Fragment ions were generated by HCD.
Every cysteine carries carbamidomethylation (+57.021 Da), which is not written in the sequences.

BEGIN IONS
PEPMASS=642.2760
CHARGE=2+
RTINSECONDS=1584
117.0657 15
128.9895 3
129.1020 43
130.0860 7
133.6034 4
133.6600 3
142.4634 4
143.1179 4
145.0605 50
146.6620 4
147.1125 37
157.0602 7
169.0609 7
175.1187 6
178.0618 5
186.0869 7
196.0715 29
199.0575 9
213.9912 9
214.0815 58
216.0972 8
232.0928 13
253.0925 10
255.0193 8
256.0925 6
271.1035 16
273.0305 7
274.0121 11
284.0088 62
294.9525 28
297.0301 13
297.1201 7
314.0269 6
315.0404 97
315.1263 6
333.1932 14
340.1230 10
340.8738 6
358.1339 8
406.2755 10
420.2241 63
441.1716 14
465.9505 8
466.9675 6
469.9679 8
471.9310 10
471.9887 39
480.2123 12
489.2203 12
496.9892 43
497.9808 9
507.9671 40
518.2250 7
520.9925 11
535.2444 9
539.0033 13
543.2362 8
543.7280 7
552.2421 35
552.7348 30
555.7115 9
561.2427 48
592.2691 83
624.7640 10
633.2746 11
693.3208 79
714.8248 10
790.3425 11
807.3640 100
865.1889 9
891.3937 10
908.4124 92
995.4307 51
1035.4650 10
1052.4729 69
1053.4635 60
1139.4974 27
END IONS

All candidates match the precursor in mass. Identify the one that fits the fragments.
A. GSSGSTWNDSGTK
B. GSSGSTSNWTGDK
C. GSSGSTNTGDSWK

Select C (GSSGSTNTGDSWK). Matches among the b and y ions: 8 for A, 8 for B and 13 for C.

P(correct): 99%
Peaks accounted for: a2 = 117.0657, y1-H2O = 129.1020, y1-NH3 = 130.0860, b2 = 145.0605, y1 = 147.1125, b3-H2O = 214.0815, internal TN = 216.0972, b3 = 232.0928, b4-H2O = 271.1035, y2 = 333.1932, b5-H2O = 358.1339, y3 = 420.2241, y9-H2O++ = 489.2203, y4-NH3 = 518.2250, y4 = 535.2444, y11-H2O++ = 561.2427, y5 = 592.2691, p-H2O++ = 633.2746, y6 = 693.3208, y7-NH3 = 790.3425, y7 = 807.3640, y8-NH3 = 891.3937, y8 = 908.4124, y9 = 995.4307, y10 = 1052.4729, y11 = 1139.4974